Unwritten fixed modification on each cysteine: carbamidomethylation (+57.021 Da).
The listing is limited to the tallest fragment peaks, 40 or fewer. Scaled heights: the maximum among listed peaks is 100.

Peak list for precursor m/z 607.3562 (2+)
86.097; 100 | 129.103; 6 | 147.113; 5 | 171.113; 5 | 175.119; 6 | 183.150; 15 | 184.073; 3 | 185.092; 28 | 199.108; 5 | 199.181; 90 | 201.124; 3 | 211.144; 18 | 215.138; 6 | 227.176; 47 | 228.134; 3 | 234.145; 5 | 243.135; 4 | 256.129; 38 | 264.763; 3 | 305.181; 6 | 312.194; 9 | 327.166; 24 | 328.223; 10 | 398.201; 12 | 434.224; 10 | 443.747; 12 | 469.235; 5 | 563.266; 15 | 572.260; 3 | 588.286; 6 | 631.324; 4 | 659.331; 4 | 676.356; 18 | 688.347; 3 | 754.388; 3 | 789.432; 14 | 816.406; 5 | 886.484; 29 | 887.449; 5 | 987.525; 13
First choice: IITPLIEEASK
Certainty: very high, 99%
Other candidates: none
Modified residues: none
Chemical formula: C55H96N12O18
Calculated monoisotopic mass: 1212.6966 Da
Error: +1.1 ppm
Matched intensity: 73%
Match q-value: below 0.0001
Protein match: Phosphodiesterase (PDE1A, A0ABI7ZAR6)
Position in protein: 439-449
Order not fixed by the main ion series: none
Explained peaks: 147.113 is y1, 234.145 is y2, 305.181 is y3, 434.224 is y4, 563.266 is y5, 676.356 is y6, 789.432 is y7, 886.484 is y8, 443.747 is y8++, 987.525 is y9, 227.176 is b2, 328.223 is b3, 129.103 is y1-H2O, 659.331 is y6-NH3, 199.181 is a2, 171.113 is int. TP-CO, 183.150 is int. PL-CO, 199.108 is int. TP, 211.144 is int. PL, 215.138 is int. IT, 243.135 is int. IE, 86.097 is imm. L/I

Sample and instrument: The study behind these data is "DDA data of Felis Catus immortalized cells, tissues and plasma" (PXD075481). Organism(s): Felis catus. The enzyme used for digestion was trypsin. Fragmentation by HCD; spectra measured on Q Exactive HF.